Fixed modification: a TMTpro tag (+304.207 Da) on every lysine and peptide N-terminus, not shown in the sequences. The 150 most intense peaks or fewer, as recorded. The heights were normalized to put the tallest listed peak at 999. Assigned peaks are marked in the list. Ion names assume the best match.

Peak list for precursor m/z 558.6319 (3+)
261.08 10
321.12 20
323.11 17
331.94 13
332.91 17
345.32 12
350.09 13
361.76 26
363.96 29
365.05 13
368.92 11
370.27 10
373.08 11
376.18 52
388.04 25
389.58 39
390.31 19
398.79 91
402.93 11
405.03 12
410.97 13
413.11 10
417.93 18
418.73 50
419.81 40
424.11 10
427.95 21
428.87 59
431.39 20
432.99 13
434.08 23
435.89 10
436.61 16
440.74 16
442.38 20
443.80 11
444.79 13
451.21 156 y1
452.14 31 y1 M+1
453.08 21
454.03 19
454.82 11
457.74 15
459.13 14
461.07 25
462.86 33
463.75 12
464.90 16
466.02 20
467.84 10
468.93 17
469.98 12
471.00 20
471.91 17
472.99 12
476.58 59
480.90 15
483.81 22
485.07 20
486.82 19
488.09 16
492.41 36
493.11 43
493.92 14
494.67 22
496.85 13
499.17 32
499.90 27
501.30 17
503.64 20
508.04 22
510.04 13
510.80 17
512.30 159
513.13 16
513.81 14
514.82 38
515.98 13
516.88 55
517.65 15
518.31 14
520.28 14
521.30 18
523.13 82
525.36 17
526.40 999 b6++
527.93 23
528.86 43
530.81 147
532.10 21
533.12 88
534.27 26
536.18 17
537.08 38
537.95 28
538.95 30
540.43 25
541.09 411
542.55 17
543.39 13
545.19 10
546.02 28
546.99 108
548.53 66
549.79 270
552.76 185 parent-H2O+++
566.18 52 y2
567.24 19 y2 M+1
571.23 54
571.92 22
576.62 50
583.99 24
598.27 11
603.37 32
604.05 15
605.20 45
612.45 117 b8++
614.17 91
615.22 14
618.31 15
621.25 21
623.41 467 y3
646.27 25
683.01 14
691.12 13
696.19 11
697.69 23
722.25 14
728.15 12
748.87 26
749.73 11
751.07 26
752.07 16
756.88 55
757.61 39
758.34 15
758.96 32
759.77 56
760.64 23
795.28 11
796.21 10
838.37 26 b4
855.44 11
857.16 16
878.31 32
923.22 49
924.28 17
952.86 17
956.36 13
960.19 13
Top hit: EWAM(ox)NVGDK, 99%
Theoretical neutral mass: 1672.8740 Da
Bonds covered: 4 of 8
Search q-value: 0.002
Taxon: Homo sapiens
Neutral mass: 1672.874 Da

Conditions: Taxon: Homo sapiens. The sample: strain: THP-1; material: cells, anti-FLAG immunoprecipitate; treatment: anti-FLAG pull-down; mixed bait: parental, FLAG-KANSL2, FLAG-KANSL3, FLAG-KAT8. Proteins were proteolysed with trypsin. How were the spectra acquired? On Orbitrap Fusion Lumos, using CID. The fragment scans are low resolution (about ±0.5 m/z).